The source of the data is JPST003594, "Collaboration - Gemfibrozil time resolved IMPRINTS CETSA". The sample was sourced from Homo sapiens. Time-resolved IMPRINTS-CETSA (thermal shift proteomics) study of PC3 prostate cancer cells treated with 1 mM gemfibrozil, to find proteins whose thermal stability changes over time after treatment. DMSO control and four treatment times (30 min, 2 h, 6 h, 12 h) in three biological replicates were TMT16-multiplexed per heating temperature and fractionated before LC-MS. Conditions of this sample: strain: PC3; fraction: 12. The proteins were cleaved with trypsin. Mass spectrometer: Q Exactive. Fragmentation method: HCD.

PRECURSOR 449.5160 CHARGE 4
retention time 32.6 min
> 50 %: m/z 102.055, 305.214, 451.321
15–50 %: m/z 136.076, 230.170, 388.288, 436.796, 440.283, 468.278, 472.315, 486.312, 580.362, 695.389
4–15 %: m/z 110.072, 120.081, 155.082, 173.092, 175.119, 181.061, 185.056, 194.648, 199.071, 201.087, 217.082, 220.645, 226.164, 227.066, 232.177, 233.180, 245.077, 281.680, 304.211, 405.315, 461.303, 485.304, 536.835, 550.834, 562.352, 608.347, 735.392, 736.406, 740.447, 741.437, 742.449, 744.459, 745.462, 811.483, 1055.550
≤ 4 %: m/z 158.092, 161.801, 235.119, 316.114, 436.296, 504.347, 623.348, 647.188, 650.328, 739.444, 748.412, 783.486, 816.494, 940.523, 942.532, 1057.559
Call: (+304.21)-YK(+304.21)AEDEK(+304.21)
Conf.: very strong, 99%
Modifications: a TMTpro tag on the N-terminus, a TMTpro tag on K2 and a TMTpro tag on K7
Chemical formula: C62[13C]21H134N12[15N]6O24
Theoretical neutral mass: 1794.0345 Da
Precursor mass error: +0.2 ppm
Explained intensity: 53%
Backbone bonds with an ion: 5 of 6
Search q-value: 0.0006
Protein: Heat shock cognate 71 kDa protein (HSPA8, P11142)
Location: 525-531
Species: Homo sapiens
Residues whose order the peaks leave open: K2-A3
Assigned peaks: y1 451.321; y1²⁺ 226.164; y2 580.362; y3 695.389; b1 468.278; b3²⁺ 486.312; b4²⁺ 550.834; b5²⁺ 608.347; y2-H2O 562.352; y2-H2O²⁺ 281.680; a1 440.283; int(AED) 316.114; int(K(+304.21)AED) 748.412; immonium E 102.055; immonium Y 136.076; cleaved tag 305.214